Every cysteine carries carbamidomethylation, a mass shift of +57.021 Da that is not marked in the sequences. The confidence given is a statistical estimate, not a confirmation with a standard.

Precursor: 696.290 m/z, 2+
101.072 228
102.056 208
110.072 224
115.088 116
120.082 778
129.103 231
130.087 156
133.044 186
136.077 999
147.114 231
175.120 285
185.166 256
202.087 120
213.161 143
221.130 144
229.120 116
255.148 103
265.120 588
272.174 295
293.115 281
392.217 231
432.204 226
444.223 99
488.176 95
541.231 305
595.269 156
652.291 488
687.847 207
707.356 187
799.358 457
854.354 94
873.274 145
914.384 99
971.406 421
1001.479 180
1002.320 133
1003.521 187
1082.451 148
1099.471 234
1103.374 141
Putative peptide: YQ[Deamidated]QGDFGYCPR
Posterior probability: 99%
Lower-ranked matches: none found
Chemical formula: C61H82N16O20S; Theoretical neutral mass: 1390.5612 Da; Taxon: Homo sapiens; Observed mass: 1390.565 Da; Order taken from the database: Y1-Q2
Ions assigned: Q immonium 101.072; F immonium 120.082; C(cam) immonium 133.044; Y immonium 136.077; y1 175.120; y2-NH3 255.148; a2 265.120; y2 272.174; b2 293.115; y3 432.204; y9-H2O^2+ 541.231; y4 595.269; y5 652.291; y6 799.358; y7 914.384; y8 971.406; y9-NH3 1082.451; y9 1099.471; b9-NH3 1103.374

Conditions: This one is from Homo sapiens. Conditions of this sample: method: Q Exactive, LC-MS/MS. Digestion: trypsin. The method of fragmentation was HCD.